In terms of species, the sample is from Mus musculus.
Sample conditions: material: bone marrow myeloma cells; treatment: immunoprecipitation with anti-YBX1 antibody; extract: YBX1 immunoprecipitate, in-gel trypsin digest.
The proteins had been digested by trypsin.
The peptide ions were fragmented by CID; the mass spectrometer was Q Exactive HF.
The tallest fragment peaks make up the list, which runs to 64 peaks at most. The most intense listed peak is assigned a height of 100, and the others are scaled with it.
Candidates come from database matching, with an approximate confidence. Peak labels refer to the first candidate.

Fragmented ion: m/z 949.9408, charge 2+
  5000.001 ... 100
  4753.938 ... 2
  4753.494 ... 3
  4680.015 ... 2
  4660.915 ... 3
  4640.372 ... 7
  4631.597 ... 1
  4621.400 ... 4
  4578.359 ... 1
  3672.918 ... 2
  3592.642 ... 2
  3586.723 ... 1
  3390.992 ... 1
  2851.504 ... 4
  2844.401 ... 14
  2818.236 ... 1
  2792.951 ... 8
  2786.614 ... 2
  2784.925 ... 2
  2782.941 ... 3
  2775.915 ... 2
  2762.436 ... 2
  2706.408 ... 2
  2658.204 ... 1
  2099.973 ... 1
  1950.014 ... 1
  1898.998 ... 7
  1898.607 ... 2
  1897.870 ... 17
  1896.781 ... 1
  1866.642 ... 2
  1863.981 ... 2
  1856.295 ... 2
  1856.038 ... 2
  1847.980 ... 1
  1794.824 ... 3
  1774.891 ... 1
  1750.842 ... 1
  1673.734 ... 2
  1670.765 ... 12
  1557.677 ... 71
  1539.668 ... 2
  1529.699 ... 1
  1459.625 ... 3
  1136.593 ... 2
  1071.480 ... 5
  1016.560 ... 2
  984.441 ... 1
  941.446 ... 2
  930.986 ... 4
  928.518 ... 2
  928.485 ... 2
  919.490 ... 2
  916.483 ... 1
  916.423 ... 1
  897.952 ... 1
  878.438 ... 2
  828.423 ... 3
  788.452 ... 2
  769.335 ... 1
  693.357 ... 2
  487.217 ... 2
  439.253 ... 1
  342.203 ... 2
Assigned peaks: none
Suggested sequence: no reliable match